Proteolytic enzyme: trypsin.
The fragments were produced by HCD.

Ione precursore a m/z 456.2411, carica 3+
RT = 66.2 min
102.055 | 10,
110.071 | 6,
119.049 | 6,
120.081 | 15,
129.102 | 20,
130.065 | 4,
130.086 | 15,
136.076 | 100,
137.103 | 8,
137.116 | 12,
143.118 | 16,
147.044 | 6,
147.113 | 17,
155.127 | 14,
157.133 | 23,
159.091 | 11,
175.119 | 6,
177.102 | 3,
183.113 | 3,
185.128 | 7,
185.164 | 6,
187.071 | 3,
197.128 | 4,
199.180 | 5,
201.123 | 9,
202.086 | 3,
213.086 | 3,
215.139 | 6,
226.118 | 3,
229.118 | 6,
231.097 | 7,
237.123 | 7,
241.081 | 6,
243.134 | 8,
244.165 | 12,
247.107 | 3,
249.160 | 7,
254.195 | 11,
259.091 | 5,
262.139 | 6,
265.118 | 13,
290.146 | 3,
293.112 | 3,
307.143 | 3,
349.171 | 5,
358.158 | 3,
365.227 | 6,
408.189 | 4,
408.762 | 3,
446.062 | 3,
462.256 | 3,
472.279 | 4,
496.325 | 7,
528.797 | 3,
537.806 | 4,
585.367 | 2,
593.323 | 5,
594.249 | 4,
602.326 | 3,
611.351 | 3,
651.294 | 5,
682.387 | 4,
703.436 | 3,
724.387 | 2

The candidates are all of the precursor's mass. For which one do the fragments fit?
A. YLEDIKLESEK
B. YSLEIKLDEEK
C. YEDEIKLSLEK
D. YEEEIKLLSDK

D = YEEEIKLLSDK. Matching the b and y ions to the spectrum gives 2 for A, 2 for B, 4 for C and 9 for D.

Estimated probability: 99%
Ion assignments: y(1) 147.11 | y(2) 262.14 | y(3) 349.17 | y(4) 462.26 | y(6) 703.44 | y(7) 2+ 408.76 | y(9) 2+ 537.81 | y(10) 2+ 602.33 | b(2) 293.11 | y(1)-H2O 129.10 | y(1)-NH3 130.09 | y(9)-H2O 2+ 528.80 | y(10)-H2O 2+ 593.32 | a(2) 265.12 | imm E 102.06 | imm Y 136.08